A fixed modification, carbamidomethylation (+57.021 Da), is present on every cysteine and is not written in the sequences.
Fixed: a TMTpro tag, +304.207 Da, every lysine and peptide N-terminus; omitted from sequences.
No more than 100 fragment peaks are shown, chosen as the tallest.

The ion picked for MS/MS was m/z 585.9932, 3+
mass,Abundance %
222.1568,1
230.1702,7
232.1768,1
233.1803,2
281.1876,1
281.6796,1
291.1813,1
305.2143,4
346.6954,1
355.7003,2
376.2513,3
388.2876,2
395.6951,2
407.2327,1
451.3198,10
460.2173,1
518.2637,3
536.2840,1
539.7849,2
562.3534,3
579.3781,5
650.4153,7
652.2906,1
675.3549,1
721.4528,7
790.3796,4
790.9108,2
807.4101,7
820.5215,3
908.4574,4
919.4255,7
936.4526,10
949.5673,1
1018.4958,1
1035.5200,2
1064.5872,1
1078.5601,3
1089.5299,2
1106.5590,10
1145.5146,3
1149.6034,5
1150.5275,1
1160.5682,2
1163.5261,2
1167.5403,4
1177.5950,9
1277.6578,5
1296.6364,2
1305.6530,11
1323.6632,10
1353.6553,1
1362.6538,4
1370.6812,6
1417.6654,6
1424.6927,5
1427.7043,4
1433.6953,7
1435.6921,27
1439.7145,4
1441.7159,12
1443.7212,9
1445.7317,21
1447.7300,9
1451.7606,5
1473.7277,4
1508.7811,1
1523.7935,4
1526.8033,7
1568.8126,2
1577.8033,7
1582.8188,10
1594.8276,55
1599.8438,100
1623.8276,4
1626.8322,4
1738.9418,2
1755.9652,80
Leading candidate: ACRDEVAAQK
Confidence in the match: 0.99
Competing matches: none
Modifications: only the fixed ones
Monoisotopic mass: 1754.9594 Da
Precursor error: -1.0 ppm
Bond coverage: 9 of 9
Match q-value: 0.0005
Source protein: Methylmalonyl-CoA mutase, mitochondrial (MUT, A0A9F2R2I6)
Residues: 521-530
Order taken from the database: none
Assigned peaks: precursor 1755.9652 | b9 1305.6530 | b5 936.4526 | b7 1106.5590 | y1 451.3198 | b8 1177.5950 | b5-NH3 919.4255 | y4 721.4528 | b4 807.4101 | y3 650.4153 | y2 579.3781 | a9 1277.6578 | a8 1149.6034 | a5 908.4574 | whole tag 305.2143 | b4-NH3 790.3796 | b6²⁺ 518.2637 | y5 820.5215 | b1 376.2513 | y2-NH3 562.3534 | a7 1078.5601 | b6 1035.5200 | b7-NH3 1089.5299 | b4-NH3²⁺ 395.6951 | b8-NH3 1160.5682 | b6-NH3 1018.4958 | b2 536.2840 | b3-NH3 675.3549 | b5-NH3²⁺ 460.2173 | y6 949.5673 | b3²⁺ 346.6954 | y2-NH3²⁺ 281.6796 | y7 1064.5872

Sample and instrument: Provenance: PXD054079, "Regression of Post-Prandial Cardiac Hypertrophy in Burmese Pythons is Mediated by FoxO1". This sample is of Python bivittatus origin. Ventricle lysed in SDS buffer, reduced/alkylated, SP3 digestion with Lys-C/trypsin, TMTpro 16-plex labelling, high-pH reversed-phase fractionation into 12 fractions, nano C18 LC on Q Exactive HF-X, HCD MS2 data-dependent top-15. Recorded for this sample: material: heart ventricle tissue; mixed: pooled feeding timepoints (TMT multiplex). Digestion protease: trypsin. Analysis was carried out on Q Exactive HF-X. Processing: isotope clusters collapsed and converted to charge 1; other peaks left as measured.